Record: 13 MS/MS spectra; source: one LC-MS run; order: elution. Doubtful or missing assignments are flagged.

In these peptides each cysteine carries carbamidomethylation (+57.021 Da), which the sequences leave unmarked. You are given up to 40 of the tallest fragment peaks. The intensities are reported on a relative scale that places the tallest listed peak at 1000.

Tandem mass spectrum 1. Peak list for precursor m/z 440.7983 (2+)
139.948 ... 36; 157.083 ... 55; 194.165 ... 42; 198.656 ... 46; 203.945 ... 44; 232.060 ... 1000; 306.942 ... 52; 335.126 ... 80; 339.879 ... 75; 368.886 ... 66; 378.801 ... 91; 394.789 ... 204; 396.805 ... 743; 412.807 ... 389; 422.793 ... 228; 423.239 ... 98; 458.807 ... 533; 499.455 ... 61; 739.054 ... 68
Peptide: unknown

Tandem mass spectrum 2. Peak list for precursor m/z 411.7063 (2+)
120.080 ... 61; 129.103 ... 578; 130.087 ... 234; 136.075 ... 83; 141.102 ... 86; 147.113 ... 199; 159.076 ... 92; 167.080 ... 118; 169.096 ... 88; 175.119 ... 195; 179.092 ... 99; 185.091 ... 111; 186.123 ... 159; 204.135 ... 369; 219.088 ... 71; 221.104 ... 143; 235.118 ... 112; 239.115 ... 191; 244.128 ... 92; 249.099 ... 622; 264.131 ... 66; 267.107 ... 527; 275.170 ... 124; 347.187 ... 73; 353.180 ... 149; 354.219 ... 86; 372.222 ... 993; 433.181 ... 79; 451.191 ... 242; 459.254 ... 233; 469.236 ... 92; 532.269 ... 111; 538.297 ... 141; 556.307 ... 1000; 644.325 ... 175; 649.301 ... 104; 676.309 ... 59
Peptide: KDIDM(ox)GK [very low, 30%]
Annotation: 147.113 y1, 204.135 y2, 244.128 b2, 676.309 b6, 129.103 y1-H2O, 130.087 y1-NH3, 186.123 y2-H2O

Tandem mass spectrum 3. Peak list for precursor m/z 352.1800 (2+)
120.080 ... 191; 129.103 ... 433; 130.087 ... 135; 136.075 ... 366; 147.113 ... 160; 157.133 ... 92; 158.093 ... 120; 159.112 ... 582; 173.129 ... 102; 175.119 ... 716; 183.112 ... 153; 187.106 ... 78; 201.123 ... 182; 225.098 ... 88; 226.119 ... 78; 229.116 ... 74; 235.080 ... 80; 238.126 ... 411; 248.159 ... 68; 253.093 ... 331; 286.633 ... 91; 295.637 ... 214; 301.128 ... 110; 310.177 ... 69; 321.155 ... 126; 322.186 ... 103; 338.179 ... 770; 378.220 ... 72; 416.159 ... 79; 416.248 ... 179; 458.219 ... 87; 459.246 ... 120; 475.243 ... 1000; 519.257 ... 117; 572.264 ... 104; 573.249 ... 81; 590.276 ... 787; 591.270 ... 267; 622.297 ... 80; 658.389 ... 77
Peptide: not identified

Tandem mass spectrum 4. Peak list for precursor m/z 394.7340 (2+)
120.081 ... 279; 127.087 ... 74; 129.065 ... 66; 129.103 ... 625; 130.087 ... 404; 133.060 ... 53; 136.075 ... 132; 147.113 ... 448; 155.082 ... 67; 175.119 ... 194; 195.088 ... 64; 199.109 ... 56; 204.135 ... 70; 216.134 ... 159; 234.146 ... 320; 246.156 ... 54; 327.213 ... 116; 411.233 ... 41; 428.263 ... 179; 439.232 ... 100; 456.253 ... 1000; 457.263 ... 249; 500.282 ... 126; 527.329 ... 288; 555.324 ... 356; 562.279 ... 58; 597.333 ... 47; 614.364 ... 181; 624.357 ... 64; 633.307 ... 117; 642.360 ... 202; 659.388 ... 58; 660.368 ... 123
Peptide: KSNKPSK [low, 45%] / RGLEVSK [very low, 25%]
Annotation (best match): 147.113 y1, 234.146 y2, 660.368 y6, 216.134 b2, 555.324 b5, 642.360 b6, 129.103 y1-H2O, 130.087 y1-NH3, 199.109 b2-NH3, 624.357 b6-H2O, 527.329 a5, 614.364 a6

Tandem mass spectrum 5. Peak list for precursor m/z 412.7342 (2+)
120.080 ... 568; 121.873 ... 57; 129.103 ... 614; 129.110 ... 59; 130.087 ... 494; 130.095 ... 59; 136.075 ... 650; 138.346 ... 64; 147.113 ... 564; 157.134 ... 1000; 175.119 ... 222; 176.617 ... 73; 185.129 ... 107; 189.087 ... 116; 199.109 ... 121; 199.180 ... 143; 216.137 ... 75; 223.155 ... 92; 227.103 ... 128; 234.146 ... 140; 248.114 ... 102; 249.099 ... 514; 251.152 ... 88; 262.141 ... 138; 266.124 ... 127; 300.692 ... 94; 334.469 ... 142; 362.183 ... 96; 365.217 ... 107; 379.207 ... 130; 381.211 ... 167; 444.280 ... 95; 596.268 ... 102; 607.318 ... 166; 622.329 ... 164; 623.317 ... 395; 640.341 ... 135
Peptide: no reliable match

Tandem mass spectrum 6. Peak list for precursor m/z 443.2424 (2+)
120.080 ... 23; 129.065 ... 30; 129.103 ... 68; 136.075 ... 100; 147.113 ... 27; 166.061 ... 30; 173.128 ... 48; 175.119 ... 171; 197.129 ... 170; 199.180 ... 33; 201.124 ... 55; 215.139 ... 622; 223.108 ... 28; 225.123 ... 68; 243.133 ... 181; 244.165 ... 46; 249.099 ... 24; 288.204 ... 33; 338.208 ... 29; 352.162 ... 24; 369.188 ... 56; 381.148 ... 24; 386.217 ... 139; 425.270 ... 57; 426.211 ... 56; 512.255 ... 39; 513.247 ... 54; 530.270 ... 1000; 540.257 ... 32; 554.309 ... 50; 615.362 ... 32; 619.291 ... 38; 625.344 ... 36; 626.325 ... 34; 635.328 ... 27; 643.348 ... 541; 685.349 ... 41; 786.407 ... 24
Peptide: ELLSGPNR [medium, 70%]
Annotation: 175.119 y1, 386.217 y3, 530.270 y5, 643.348 y6, 243.133 b2, 369.188 y3-NH3, 426.211 y4-NH3, 512.255 y5-H2O, 513.247 y5-NH3, 625.344 y6-H2O, 626.325 y6-NH3, 225.123 b2-H2O, 338.208 b3-H2O, 215.139 a2, 173.128 internal LS-CO, 201.124 internal LS

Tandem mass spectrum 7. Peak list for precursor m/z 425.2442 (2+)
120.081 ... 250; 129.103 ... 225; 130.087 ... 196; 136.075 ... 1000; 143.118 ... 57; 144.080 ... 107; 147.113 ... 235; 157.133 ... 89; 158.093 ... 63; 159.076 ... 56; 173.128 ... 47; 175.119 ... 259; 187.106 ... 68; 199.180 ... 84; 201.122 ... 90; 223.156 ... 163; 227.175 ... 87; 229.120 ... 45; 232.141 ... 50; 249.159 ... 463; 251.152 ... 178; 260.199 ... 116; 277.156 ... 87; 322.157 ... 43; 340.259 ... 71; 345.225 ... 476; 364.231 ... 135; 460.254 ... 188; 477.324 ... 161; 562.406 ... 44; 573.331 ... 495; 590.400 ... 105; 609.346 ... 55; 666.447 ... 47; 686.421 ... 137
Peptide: YLLQANK [medium, 70%]
Annotation: 147.113 y1, 460.254 y4, 686.421 y6, 277.156 b2, 129.103 y1-H2O, 130.087 y1-NH3, 249.159 a2, 199.180 internal LL-CO, 227.175 internal LL, 136.075 Imm-Y

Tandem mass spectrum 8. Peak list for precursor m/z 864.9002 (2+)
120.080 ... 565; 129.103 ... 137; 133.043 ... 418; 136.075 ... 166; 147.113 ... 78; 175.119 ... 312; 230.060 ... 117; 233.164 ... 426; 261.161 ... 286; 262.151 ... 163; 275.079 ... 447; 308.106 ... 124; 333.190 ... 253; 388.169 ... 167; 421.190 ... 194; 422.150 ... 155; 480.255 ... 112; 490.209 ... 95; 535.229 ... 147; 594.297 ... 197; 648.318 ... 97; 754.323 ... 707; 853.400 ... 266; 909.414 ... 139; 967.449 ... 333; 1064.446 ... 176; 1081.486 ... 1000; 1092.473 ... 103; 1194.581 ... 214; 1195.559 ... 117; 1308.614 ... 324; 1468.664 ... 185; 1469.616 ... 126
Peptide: unidentified

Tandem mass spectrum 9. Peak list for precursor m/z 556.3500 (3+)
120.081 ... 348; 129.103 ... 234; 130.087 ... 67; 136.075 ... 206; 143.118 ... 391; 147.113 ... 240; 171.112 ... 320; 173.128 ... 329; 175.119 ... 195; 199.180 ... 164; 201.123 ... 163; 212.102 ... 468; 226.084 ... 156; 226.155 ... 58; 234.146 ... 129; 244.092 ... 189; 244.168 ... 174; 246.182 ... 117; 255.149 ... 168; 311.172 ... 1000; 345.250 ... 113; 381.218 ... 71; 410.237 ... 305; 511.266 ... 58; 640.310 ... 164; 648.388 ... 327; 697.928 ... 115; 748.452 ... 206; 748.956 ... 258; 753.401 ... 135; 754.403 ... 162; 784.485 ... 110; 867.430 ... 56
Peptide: unidentified

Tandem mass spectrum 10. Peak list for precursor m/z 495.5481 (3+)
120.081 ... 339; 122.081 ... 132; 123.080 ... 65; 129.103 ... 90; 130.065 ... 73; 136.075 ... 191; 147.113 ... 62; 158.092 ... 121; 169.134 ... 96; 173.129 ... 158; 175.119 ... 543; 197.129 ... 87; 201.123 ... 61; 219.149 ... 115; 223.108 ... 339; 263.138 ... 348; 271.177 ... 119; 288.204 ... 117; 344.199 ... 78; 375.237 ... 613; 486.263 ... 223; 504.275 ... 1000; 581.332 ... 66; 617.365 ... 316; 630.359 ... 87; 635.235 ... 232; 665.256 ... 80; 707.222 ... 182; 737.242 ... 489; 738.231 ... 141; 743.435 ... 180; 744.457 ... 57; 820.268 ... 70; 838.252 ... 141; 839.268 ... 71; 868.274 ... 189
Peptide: unknown

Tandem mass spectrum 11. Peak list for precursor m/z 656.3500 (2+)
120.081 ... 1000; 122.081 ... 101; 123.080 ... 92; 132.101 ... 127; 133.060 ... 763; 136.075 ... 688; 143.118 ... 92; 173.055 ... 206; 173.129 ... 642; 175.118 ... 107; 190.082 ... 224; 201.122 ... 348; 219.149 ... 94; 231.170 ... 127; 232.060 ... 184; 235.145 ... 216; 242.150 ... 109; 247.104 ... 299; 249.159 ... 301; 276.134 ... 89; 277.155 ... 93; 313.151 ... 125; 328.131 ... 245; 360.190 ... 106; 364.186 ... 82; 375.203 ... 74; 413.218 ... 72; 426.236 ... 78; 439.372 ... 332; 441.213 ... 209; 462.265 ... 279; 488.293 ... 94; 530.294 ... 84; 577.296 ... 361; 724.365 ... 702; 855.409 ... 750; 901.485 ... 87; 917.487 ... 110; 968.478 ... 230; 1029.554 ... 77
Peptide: no reliable match

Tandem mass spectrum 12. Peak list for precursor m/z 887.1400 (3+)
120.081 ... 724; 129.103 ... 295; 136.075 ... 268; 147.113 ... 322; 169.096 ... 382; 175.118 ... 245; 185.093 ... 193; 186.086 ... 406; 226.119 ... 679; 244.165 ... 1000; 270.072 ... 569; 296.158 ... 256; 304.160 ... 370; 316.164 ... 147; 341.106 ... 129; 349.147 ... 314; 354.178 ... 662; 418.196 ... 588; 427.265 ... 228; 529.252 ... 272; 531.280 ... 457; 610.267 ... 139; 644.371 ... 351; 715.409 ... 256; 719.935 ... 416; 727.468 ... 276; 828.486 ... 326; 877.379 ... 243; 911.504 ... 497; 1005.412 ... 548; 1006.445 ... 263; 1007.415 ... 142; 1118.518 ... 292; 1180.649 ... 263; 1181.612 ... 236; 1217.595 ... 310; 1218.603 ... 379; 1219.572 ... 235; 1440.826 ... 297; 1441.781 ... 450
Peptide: not identified

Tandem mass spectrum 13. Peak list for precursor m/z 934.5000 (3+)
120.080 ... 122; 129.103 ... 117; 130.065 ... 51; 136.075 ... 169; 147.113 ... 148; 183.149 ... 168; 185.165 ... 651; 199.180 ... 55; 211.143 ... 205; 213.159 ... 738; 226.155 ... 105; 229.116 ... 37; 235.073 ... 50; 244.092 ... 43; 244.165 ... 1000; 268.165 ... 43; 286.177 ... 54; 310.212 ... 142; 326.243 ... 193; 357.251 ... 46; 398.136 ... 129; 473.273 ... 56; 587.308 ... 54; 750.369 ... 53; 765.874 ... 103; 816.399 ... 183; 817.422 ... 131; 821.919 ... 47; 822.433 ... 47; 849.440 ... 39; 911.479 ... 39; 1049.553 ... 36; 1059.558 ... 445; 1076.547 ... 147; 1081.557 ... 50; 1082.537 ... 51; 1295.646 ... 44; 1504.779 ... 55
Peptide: no confident match

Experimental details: Species of origin: Rattus norvegicus. Conditions of this sample: material: neonatal cardiomyocyte and sympathetic neuron co-culture cells; treatment: co-culture with sympathetic stellate neurons. Proteins were cut into peptides with trypsin. What were the spectra measured on? Q Exactive.